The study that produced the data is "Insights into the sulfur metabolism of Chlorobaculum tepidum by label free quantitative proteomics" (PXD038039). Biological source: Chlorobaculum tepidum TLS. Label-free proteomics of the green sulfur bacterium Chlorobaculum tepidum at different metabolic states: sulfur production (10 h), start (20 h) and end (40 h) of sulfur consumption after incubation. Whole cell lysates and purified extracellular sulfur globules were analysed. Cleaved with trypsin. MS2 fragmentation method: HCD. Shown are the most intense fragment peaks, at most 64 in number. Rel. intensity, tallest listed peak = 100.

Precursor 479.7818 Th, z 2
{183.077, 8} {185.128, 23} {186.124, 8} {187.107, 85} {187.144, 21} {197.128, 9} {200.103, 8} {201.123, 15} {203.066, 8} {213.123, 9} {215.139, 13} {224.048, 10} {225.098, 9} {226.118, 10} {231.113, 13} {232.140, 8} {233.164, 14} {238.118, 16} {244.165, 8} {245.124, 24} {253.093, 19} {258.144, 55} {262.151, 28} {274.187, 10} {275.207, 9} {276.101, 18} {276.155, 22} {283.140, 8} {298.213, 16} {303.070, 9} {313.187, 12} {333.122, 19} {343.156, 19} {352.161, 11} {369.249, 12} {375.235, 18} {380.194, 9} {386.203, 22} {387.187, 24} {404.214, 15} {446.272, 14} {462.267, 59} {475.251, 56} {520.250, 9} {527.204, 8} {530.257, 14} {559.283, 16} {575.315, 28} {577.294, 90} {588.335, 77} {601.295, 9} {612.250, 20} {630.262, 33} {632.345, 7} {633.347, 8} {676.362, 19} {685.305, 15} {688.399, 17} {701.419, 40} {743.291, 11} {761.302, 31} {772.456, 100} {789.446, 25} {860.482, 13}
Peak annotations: y2 at 276.155, y3 at 404.214, y4 at 475.251, y5 at 588.335, y6 at 701.419, y7 at 772.456, b2 at 187.107, b3 at 258.144, y3-H2O at 386.203, y3-NH3 at 387.187, internal-AIL at 298.213, internal-LAQ at 313.187, internal-AILA at 369.249
Sequence: SVAILAQEK (prob. 0.99)
PTMs: none; Formula: C42H75N11O14; Monoisotopic mass: 957.5495 Da; Error: -0.5 ppm; Bond coverage: 6 of 8; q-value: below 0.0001; Taxon: Chlorobaculum tepidum